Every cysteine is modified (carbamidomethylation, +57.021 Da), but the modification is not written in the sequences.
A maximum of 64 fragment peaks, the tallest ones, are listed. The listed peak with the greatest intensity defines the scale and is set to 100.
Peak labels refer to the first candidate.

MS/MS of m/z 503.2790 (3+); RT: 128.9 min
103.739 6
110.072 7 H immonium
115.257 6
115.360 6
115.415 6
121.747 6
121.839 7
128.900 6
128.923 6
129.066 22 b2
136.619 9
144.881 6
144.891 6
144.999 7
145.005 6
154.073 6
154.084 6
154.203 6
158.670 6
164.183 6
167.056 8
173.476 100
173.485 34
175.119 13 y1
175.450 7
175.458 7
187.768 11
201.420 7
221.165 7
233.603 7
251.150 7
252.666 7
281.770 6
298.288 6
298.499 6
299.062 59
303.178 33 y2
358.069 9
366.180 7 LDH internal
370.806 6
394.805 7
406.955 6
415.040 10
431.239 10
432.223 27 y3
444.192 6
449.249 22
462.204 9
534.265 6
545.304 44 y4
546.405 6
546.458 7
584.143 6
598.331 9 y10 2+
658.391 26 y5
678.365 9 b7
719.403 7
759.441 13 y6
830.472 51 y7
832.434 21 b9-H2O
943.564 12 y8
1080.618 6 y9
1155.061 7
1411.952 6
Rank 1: AGALDHLATLLEQR (confidence 0.99)
Modifications: none | Molecular formula: C65H110N20O21 | Precursor mass error: -0.2 ppm | Explained intensity: 36% | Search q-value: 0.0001 | Protein match: Gamma-glutamyl phosphate reductase (proA, Q72AN9) | Neutral mass: 1506.815 Da | Stretches of unproven order: A1-G2, A3-L4

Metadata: Species sampled: Nitratidesulfovibrio vulgaris str. Hildenborough. Sample details: strain: Hildenborough DSM 644; material: whole cell pellet; treatment: no sulfamethoxazole; dose: 0 µM; medium: hydrogen, acetate, sulfate; time: day 31, late stationary phase; extract: tryptic digest of crude extract. Proteins were subjected to digestion with trypsin. Tandem mass spectra were obtained on Orbitrap Fusion by means of HCD fragmentation.